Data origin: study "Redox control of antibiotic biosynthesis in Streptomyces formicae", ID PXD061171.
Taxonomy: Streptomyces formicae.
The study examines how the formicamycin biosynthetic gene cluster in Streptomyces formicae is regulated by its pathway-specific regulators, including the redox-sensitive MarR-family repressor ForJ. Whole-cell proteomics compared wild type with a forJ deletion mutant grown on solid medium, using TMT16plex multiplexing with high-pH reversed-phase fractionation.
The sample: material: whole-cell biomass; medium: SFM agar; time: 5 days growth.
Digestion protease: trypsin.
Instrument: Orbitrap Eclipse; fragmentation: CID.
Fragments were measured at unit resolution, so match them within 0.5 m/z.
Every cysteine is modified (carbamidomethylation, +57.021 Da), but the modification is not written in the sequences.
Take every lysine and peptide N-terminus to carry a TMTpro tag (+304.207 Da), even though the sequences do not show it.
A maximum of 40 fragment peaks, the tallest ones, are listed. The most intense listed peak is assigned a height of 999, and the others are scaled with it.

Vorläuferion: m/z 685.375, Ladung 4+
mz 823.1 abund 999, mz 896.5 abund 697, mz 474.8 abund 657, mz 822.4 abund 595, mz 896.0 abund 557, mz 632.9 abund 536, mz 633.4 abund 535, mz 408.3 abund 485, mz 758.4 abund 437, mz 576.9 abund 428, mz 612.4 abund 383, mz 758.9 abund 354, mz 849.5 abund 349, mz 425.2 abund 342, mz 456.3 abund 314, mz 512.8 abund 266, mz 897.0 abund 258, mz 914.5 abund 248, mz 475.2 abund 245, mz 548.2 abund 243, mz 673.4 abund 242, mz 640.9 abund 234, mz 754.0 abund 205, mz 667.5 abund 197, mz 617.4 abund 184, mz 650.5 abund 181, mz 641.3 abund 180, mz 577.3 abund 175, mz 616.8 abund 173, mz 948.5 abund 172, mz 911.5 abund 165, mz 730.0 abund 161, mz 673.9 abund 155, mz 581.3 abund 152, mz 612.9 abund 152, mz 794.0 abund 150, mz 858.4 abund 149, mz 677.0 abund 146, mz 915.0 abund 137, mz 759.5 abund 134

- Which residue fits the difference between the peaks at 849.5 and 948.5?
  A gap of 99.0 fits valine (V), residue mass 99.1.

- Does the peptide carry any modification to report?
  None.

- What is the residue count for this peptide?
  Residues: 24.

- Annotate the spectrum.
  911.5 (y8), 456.3 (y8(2+)), 512.8 (y9(2+)), 581.3 (y10(2+)), 673.4 (y12(2+)), 730.0 (y13(2+)), 758.4 (y14(2+)), 794.0 (y15(2+)), 822.4 (y16(2+)), 896.0 (y17(2+)), 849.5 (b6), 948.5 (b7), 754.0 (b13(2+)), 858.4 (b15(2+)), 914.5 (b16(2+))

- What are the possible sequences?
  1. TGSLDAVFGAGLIAHLPDPAENLR (prob. 99%)

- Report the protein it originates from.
  Putative methyltransferase (KY5_0541, A0A291Q1G1), residues 105 to 128.

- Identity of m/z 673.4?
  The peak at m/z 673.4 is the ion y12(2+), which here means the last 12 residues (IAHLPDPAENLR), charge 2+.

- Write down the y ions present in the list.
  y8, y9, y10, y12, y13, y14, y15, y16 and y17.